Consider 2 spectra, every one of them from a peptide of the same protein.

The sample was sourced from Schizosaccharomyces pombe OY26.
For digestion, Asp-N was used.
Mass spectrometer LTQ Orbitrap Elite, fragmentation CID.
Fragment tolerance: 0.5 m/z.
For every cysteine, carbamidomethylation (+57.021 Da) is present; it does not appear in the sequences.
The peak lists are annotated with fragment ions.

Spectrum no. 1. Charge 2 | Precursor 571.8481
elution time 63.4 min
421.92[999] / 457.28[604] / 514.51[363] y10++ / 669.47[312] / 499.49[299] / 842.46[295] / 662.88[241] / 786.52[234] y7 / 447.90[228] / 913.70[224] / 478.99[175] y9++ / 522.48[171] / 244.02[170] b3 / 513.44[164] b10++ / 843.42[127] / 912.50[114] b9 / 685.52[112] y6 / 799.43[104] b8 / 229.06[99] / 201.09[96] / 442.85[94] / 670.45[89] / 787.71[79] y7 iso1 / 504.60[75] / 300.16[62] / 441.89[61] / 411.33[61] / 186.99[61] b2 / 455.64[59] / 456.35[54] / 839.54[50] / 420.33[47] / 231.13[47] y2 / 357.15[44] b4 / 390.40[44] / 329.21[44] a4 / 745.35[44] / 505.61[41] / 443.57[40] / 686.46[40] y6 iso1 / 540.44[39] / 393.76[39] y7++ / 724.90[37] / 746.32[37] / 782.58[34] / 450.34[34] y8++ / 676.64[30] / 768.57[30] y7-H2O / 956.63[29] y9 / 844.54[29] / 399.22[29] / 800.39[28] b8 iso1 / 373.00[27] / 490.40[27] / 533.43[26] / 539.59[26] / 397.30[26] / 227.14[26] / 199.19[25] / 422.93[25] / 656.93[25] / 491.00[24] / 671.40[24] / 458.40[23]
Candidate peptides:
- DAGLTGRKIIV (confidence 99%)

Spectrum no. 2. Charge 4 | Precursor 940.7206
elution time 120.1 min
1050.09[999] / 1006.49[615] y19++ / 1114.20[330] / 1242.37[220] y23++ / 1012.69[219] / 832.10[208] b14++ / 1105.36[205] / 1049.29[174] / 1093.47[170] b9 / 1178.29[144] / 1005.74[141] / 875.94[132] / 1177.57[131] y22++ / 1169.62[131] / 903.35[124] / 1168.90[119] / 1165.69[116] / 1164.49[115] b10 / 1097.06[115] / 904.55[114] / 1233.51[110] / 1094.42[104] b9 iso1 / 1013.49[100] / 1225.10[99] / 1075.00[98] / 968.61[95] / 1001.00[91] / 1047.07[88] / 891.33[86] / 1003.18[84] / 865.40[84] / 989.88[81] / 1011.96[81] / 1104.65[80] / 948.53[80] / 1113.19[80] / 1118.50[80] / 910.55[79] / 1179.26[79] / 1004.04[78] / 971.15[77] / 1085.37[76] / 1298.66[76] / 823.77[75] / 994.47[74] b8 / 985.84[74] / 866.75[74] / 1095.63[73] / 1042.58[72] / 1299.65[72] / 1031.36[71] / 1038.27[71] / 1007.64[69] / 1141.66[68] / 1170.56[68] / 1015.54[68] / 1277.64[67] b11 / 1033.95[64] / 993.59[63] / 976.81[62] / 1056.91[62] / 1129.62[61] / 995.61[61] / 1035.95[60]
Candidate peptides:
- DYKTCNVLVAIEQQSPDIAQGLHYEKALEELGAG (confidence 99%)

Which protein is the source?
S-adenosylmethionine synthase (sam1, O60198).

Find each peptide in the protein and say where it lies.
DYKTCNVLVAIEQQSPDIAQGLHYEKALEELGAG (87-120), DAGLTGRKIIV (245-255).

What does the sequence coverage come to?
12% of the protein: 45 of 382 residues.